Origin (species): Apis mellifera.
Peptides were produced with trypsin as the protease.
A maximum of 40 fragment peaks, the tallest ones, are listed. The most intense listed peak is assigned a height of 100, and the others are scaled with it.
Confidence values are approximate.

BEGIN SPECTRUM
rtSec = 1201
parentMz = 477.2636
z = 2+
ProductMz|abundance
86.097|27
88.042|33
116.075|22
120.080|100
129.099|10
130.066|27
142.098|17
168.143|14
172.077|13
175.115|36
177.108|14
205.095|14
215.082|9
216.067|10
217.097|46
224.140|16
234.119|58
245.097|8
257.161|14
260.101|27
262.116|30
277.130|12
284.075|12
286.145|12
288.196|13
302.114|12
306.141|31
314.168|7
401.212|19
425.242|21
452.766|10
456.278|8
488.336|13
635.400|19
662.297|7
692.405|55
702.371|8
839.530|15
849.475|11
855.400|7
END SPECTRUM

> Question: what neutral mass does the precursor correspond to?
It comes to 952.513 Da, via (m/z − 1.00728) × 2.

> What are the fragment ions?
86.10	Imm-L/I
120.08	Imm-F
175.12	y(1)+
205.10	int(FG)
234.12	a(2)+
245.10	b(2)-NH3+
257.16	y(2)-NH3+
262.12	b(2)+
302.11	b(3)-NH3+
306.14	int(GFT)
488.34	y(4)+
635.40	y(5)+
692.41	y(6)+

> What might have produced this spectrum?
NFGFTLVR
Conf.: 99%

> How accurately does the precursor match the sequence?
Against the calculated m/z of 477.2638, the error is -0.4 ppm.